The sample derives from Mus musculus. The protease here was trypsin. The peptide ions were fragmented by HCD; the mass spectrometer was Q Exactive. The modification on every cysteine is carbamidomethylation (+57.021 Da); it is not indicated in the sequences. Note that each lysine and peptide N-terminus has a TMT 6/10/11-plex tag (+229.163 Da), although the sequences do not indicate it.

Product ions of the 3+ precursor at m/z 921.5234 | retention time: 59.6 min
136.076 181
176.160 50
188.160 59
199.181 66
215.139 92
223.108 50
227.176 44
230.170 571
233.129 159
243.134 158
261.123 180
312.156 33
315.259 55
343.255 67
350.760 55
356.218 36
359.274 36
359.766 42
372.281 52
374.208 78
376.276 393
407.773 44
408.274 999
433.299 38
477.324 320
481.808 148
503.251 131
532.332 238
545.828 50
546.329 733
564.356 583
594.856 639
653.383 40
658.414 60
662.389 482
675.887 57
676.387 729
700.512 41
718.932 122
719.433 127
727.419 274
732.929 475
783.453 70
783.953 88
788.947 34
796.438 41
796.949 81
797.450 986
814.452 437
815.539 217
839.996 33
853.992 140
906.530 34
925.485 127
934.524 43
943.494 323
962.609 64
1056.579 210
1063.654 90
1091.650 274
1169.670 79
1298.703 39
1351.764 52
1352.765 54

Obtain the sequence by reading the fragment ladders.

With a charge of 3+, the precursor at m/z 921.5234 amounts to 2761.548 Da as a neutral molecule.

Here is the y series, read from the C-terminus and starting from water plus a proton (19.018):
y1 376.276: +357.258 = K(+229.16)
y2 477.324: +101.048 = T
y3 564.356: +87.032 = S
y4 727.419: +163.063 = Y
y5 814.452: +87.033 = S
y6 943.494: +129.042 = E
y7 1056.579: +113.085 = L/I
y8 1169.670: +113.091 = L/I
y9 1298.703: +129.033 = E
Remainder from the last y ion to MH+: 1463.85 = a stretch that the mass alone does not identify

From the N-terminus, the b series, with one proton (1.007) as its origin:
b1 343.255: +342.248 = L/I with the terminal +229.16
b2 700.512: +357.257 = K(+229.16)
b3 815.539: +115.027 = D
b4 962.609: +147.070 = F
b5 1091.650: +129.041 = E
b7 1351.764: +260.114 = a gap, perhaps L/I + M(+15.99), or P + Y

The complement of y 1298.703 lies 113.10 from b 1351.764: L/I

Together the steps give LKDFE[gap 260.114]LELLESYSTK, with each open stretch written as its mass. L stands for leucine or isoleucine, which have the same mass.

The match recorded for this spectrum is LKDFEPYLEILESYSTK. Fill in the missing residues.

260.114 Da is PY, whose residues add up to 260.116.
Total: 2761.540 Da calculated, 2761.548 Da from the precursor.

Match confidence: 99%
Marked peaks: 408.27 b3++ | 797.45 b9++ | 546.33 b5++ | 676.39 b7++ | 594.86 b6++ | 564.36 y3+ | 230.17 cleaved tag | 732.93 b8++ | 814.45 y5+ | 376.28 y1+ | 943.49 y6+ | 477.32 y2+ | 1091.65 b5+ | 727.42 y4+ | 815.54 b3+ | 1056.58 y7+ | 136.08 Y immonium | 261.12 int PY | 233.13 int PY-CO | 243.13 int LE | 481.81 b4++ | 853.99 b10++ | 503.25 int EPYL | 925.49 y6-H2O+ | 215.14 int LE-CO | 1063.65 a5+ | 1169.67 y8+ | 374.21 int PYL | 343.26 b1+ | 199.18 int IL-CO | 962.61 b4+ | 315.26 a1+ | 350.76 b2++ | 1352.77 b7+ isotope | 1351.76 b7+ | 227.18 int IL | 796.44 y5-H2O+ | 700.51 b2+ | 1298.70 y9+ | 356.22 int LEI